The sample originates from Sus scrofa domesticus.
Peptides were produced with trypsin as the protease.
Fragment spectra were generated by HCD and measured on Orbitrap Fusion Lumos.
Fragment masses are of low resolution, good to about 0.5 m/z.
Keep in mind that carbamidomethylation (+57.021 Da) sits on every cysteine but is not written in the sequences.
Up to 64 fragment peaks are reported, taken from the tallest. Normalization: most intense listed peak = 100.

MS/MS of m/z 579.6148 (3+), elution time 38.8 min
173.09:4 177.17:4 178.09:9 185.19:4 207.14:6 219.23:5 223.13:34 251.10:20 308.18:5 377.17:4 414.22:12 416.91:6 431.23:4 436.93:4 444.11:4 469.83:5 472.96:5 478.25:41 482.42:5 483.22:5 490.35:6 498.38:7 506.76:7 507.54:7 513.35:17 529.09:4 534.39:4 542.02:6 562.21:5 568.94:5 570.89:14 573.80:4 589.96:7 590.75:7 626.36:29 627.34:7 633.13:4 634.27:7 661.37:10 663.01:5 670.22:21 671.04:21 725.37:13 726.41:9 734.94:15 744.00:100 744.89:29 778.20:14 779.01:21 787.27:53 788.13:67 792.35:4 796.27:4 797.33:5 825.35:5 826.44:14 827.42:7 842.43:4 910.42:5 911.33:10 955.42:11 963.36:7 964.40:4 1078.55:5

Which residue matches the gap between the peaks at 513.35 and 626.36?
Between the peaks lies a gap of 113.01, matching leucine or isoleucine (L/I), for which the residue mass is 113.08.

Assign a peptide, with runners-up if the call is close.
* YSFCTDHTVLVQTR(+10)	0.99

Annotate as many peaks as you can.
185.19 y1 | 223.13 a2 | 251.10 b2 | 414.22 y3 | 482.42 y8^2 | 506.76 b8^2 | 513.35 y4 | 626.36 y5 | 627.34 y5 13C | 661.37 y11-H2O^2 | 670.22 y11^2 | 725.37 y6 | 734.94 y12-H2O^2 | 744.00 y12^2 | 787.27 y13^2 | 826.44 y7 | 827.42 y7 13C | 911.33 b7 | 1078.55 y9

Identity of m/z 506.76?
m/z: 506.76 | Ion: b8^2 | Description: the first 8 residues (YSFCTDHT), charge 2+

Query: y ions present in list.
y1, y3, y4, y5, y6, y7, y8, y9, y11, y12 and y13.

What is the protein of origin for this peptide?
Fibronectin (FN1, A0A8D1VDG8), residues 399 to 412 (not unique: other genes encoding it, 9).

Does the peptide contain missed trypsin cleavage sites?
No missed sites.